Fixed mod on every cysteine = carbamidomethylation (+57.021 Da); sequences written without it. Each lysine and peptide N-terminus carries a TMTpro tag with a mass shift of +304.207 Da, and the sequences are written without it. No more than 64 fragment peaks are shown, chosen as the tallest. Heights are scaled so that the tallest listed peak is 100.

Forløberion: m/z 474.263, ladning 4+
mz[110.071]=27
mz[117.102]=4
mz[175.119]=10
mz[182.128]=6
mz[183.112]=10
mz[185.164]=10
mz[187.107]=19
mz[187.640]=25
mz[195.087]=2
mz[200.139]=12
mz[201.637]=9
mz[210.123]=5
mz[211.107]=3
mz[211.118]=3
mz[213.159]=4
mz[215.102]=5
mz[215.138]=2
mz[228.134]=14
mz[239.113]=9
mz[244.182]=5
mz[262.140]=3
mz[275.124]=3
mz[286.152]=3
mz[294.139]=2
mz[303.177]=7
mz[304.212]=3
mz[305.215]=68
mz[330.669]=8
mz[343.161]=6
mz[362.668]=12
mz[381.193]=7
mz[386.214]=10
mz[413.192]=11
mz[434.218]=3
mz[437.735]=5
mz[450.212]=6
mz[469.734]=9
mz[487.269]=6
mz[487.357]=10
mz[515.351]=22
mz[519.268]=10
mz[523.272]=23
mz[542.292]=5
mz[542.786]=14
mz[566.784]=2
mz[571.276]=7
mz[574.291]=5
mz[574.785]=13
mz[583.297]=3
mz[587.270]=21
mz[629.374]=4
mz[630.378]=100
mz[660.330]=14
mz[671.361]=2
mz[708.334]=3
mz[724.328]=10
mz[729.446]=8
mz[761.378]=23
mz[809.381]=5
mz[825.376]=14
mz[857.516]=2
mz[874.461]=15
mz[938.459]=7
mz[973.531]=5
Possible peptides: {"PIDVQVITHHM(+15.99)QR": 0.98}
Modifications: oxidation on M11 | Elemental formula: C76[13C]7H137N23[15N]2O23S | Intensity explained: 83% | Bonds covered: 11 of 12 | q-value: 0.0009 | Source protein: Actin-related protein 3 (ACTR3, P61158) | Taxon: Homo sapiens | Measured neutral mass: 1893.023 Da
Marked peaks: 110.071: imm. H; 175.119: y1; 185.164: internal VI-CO; 187.107: internal DV-CO; 200.139: internal VQ-CO; 211.118: internal TH-CO; 213.159: internal VI; 215.102: internal DV; 215.138: internal IT; 228.134: internal VQ; 239.113: internal TH; 262.140: y4-CH4SO++; 275.124: internal HH; 286.152: y2-NH3; 294.139: y4++; 303.177: y2; 305.215: tag ion; 330.669: y5-CH4SO++; 343.161: internal DVQ; 362.668: y5++; 381.193: y6-CH4SO++; 386.214: y3-CH4SO; 413.192: y6++; 437.735: y7-CH4SO++; 450.212: y3; 469.734: y7++; 487.269: y8-CH4SO++; 487.357: a2; 515.351: b2; 519.268: y8++; 523.272: y4-CH4SO; 574.291: y9-H2O++; 574.785: y9-NH3++; 583.297: y9++; 587.270: y4; 630.378: b3; 660.330: y5-CH4SO; 724.328: y5; 729.446: b4; 761.378: y6-CH4SO; 825.376: y6; 874.461: y7-CH4SO; 938.459: y7; 973.531: y8-CH4SO

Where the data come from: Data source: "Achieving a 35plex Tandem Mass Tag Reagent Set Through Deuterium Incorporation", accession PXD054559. The sample material stems from Homo sapiens. Recorded for this sample: material: cells. Digestion protease: trypsin. Precursor fragmentation: HCD.